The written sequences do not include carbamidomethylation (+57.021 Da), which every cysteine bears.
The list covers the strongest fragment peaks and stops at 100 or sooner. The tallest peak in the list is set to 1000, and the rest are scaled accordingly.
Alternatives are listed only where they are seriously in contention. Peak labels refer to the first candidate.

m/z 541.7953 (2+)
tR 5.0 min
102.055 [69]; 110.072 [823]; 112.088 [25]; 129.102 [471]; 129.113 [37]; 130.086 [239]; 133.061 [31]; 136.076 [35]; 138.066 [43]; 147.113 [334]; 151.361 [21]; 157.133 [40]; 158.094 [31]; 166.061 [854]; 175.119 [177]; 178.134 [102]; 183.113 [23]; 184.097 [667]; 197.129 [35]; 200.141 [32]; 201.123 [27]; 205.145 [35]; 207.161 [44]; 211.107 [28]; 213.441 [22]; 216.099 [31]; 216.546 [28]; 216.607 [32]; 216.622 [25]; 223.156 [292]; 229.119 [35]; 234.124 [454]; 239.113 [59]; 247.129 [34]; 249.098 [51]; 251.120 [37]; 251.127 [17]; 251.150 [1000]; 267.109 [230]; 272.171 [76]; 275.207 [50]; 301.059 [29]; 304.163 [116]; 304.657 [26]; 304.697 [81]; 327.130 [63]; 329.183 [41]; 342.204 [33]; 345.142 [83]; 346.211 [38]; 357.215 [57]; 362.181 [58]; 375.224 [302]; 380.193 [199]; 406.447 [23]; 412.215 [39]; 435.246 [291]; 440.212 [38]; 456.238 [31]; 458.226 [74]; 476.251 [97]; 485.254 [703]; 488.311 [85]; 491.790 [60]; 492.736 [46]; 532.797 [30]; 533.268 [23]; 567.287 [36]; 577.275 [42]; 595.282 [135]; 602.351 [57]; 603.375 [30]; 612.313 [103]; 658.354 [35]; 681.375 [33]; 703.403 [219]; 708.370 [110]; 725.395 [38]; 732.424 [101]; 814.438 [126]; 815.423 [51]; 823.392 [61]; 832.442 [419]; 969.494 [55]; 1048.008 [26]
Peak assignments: 147.11 -> y1; 375.22 -> y2; 488.31 -> y3; 602.35 -> y4; 703.40 -> y5; 832.44 -> y6; 969.49 -> y7; 485.25 -> y7^2+; 251.15 -> b2; 380.19 -> b3; 595.28 -> b5; 708.37 -> b6; 129.10 -> y1-H2O; 130.09 -> y1-NH3; 357.22 -> y2-H2O; 814.44 -> y6-H2O; 476.25 -> y7-H2O^2+; 362.18 -> b3-H2O; 577.28 -> b5-H2O; 223.16 -> a2; 567.29 -> a5; 216.10 -> int TN; 239.11 -> int HE-CO; 249.10 -> int HE-H2O; 267.11 -> int HE; 327.13 -> int ETN-H2O; 329.18 -> int TNL; 342.20 -> int LK(+100.02); 345.14 -> int ETN; 458.23 -> int ETNL; 102.06 -> imm E; 110.07 -> imm H
First choice: IHETNLK(+100.02)K
ID confidence: high, 99%
Modifications: succinylation on K7
Share of listed intensity explained: 60%
Cleavages seen: 7 of 7
Organism: Mus musculus
Measured neutral mass: 1081.576 Da

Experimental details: The sample was taken from Mus musculus. Experimental condition: strain: C57BL/6; material: brain tissue; treatment: sham (saline injection); time: 3 days after surgery; extract: succinyllysine-enriched peptides. Proteolysis was carried out with trypsin. The fragmentation method was HCD, and the measurements were made on Q Exactive HF.